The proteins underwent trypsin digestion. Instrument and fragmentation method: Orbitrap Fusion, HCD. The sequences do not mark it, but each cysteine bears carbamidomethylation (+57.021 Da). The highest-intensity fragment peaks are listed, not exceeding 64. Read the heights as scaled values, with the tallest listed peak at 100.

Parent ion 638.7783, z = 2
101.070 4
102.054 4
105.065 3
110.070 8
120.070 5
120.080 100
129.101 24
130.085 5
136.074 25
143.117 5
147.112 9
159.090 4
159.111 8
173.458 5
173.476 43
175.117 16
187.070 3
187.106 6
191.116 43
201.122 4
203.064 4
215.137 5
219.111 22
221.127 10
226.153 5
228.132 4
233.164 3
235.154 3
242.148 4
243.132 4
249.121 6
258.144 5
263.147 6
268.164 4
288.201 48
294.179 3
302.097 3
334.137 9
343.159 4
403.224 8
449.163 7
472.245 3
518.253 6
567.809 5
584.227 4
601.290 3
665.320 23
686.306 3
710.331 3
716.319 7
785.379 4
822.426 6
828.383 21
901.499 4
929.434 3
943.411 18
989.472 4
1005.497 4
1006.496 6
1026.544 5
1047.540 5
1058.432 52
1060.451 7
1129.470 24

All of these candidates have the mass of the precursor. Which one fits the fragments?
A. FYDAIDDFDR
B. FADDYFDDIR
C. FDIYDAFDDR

Option B, FADDYFDDIR. Matched fragment ions of the b and y series: 3 for A, 12 for B and 2 for C.

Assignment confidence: secure, 99%
Assigned peaks:
y1 175.117
y2 288.201
y3 403.224
y4 518.253
y5 665.320
y6 828.383
y7 943.411
y8 1058.432
y9 1129.470
b2 219.111
b3 334.137
b4 449.163
a2 191.116
int AD 187.070
int ADD 302.097
imm F 120.080
imm Y 136.074